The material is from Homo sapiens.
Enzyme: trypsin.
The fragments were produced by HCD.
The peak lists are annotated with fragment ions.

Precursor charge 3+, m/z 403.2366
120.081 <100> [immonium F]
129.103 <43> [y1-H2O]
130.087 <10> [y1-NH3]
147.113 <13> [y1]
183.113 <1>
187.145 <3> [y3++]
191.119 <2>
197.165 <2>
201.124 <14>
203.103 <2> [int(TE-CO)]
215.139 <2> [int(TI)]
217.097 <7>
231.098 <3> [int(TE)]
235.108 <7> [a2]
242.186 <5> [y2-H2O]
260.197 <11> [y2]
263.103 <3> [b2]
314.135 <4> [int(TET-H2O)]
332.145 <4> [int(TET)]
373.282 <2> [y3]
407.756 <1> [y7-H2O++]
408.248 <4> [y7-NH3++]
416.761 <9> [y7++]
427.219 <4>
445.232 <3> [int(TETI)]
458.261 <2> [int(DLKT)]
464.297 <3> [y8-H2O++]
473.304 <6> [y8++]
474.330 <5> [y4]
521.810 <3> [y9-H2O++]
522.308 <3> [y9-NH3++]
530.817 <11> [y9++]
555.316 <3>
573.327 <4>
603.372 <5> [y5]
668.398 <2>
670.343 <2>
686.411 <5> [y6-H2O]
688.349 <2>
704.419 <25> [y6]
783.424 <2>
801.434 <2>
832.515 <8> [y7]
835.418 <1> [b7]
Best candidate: FDLKTETILK (almost certain, 99%)
Modifications: none
Molecular formula: C56H94N12O17
Share of listed intensity explained: 87%
Protein match: Noelin (OLFM1, Q99784)
Organism: Homo sapiens
Order taken from the database: none